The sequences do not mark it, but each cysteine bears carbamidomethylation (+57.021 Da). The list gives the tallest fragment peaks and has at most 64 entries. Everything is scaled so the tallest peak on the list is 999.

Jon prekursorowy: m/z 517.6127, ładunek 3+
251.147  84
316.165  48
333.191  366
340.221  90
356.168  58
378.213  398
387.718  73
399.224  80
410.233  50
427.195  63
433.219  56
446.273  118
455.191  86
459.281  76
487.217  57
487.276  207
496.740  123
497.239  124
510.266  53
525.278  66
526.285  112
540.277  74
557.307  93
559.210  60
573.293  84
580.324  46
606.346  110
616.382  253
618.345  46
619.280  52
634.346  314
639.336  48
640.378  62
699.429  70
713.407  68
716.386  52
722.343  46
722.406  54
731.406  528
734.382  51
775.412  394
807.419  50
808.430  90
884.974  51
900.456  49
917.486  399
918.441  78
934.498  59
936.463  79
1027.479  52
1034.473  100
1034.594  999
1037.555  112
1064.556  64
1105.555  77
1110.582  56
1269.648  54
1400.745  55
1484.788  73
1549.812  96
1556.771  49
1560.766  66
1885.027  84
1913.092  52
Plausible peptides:
1) HLHVFWDGLLWK | near certain
PTMs: none | Chemical formula: C78H107N19O15 | Calculated mass: 1549.8194 Da | Share of listed intensity explained: 40% | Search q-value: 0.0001 | Protein: Mitotic checkpoint serine/threonine-protein kinase BUB1 beta (Bub1b, Q9Z1S0) | Peptide ends: one end was not made by the enzyme
What each peak is: {"251.147": "b2", "316.165": "y2-NH3", "333.191": "y2", "399.224": "internal DGLL", "433.219": "internal VFW", "446.273": "y3", "459.281": "a4", "487.276": "b4", "496.740": "b8^2+", "497.239": "b8^2+ isotope", "606.346": "a5", "616.382": "y5", "634.346": "b5", "731.406": "y6", "900.456": "y7-NH3", "917.486": "y7", "1064.556": "y8", "1105.555": "b9"}

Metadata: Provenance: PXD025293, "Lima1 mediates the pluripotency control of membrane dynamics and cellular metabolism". The sample comes from Mus musculus. The sample: treatment: proximity-dependent biotinylation of Lima1 interactors; extract: anti-biotin antibody enrichment of biotinylated peptides. Proteins were digested with trypsin. The peptides were measured on timsTOF Pro. Note that fragments of known charge are reported as if singly charged.